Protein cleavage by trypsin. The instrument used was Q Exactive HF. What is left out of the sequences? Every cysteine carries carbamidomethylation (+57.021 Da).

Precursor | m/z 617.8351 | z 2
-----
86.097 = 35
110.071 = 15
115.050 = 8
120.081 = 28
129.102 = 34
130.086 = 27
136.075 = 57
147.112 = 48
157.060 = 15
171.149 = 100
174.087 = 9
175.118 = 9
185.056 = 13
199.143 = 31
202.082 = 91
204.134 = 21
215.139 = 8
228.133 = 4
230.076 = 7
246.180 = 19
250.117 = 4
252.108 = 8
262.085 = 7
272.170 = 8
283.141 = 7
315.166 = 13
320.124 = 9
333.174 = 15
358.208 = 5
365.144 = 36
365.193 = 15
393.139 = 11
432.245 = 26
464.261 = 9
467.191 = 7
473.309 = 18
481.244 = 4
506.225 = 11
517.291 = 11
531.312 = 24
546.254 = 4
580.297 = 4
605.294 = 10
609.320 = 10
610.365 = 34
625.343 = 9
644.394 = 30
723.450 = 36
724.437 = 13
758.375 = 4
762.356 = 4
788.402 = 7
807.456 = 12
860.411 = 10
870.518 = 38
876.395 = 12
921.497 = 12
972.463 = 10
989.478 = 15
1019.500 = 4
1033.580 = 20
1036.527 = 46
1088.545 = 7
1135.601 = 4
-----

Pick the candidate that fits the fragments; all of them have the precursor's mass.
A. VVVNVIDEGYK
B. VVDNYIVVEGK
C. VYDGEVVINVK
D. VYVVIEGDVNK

VVDNYIVVEGK, candidate B. The b and y ion matches total 5 for A, 12 for B, 7 for C and 3 for D.

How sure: secure
Marked peaks: 147.112 y1; 204.134 y2; 333.174 y3; 432.245 y4; 531.312 y5; 644.394 y6; 807.456 y7; 921.497 y8; 1036.527 y9; 1135.601 y10; 199.143 b2; 1088.545 b10; 129.102 y1-H2O; 130.086 y1-NH3; 315.166 y3-H2O; 1019.500 y9-NH3; 171.149 a2; 609.320 precursor-NH3++; 230.076 internal DN; 393.139 internal DNY; 506.225 internal DNYI; 86.097 immonium L/I; 136.075 immonium Y
Likely interfering peptide: SNYFLHNIVK [z=2] - 202.082 b2; 246.180 y2; 365.144 b3; 473.309 y4; 610.365 y5; 723.450 y6; 762.356 b6; 870.518 y7; 876.395 b7; 989.478 b8; 1033.580 y8